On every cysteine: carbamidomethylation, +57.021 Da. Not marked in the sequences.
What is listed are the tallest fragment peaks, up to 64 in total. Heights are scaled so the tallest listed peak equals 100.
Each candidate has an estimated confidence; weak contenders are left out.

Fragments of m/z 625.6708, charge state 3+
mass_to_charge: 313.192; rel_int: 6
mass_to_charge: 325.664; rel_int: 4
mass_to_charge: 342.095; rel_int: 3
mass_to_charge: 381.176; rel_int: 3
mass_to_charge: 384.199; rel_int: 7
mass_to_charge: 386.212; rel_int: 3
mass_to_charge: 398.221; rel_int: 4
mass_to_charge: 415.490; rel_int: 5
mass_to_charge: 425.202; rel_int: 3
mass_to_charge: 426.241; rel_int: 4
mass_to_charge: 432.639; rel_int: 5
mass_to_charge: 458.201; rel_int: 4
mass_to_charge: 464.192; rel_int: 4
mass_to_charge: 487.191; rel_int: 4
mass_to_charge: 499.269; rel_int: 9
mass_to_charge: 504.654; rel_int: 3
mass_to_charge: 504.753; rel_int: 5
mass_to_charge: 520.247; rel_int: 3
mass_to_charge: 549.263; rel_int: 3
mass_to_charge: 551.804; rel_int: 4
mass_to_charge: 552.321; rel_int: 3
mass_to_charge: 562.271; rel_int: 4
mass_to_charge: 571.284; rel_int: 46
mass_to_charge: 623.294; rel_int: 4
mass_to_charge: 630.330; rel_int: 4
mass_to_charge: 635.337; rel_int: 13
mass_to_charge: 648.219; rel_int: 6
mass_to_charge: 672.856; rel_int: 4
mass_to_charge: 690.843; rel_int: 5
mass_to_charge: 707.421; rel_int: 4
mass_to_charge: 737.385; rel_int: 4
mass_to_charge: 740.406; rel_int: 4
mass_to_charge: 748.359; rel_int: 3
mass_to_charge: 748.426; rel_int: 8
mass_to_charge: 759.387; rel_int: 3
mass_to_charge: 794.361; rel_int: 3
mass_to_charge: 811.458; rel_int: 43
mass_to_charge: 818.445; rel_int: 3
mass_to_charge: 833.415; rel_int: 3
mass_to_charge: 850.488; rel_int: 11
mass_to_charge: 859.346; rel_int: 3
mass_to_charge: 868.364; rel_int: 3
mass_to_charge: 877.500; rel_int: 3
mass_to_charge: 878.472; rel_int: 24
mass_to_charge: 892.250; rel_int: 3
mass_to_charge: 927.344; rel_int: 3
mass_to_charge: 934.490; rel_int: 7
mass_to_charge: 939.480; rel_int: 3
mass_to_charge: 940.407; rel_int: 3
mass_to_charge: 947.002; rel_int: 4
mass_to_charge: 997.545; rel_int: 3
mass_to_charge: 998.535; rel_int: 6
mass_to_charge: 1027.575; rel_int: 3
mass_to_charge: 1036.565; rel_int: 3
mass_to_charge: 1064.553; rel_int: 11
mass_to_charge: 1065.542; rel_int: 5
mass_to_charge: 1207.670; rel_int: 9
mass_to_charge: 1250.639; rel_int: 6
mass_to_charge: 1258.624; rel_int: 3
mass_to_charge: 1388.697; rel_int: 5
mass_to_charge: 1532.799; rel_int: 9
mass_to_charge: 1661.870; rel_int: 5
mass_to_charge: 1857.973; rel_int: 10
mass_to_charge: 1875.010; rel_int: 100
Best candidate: REGDLPPLWWHIVTR (very likely, 90%)
Modified residues: none
Theoretical neutral mass: 1873.9951 Da
Share of listed intensity explained: 54%
Cleavages seen: 6 of 14
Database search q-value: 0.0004
Source protein: NADH dehydrogenase [ubiquinone] 1 beta subcomplex subunit 9 (Ndufb9, Q9CQJ8)
Residues: 159-173
Organism: Mus musculus
Peak labels: 1875.010 (prec); 571.284 (b5); 811.458 (y6); 878.472 (b8); 1064.553 (b9); 1207.670 (y9); 499.269 (y7++); 1250.639 (b10); 313.192 (y5++); 458.201 (b4); 325.664 (b6-H2O++); 997.545 (y7); 1036.565 (a9); 748.359 (b7-NH3)

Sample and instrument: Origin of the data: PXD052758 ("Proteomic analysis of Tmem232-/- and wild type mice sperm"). The material is from Mus musculus. Sample details: material: sperm from caudal epididymis; time: 8 weeks old; multiplexed genotypes: Tmem232 knockout and wild type. Digestion protease: trypsin. Acquisition was done on timsTOF Pro. Fragment peaks have been charge-reduced to 1+ wherever their charge could be determined.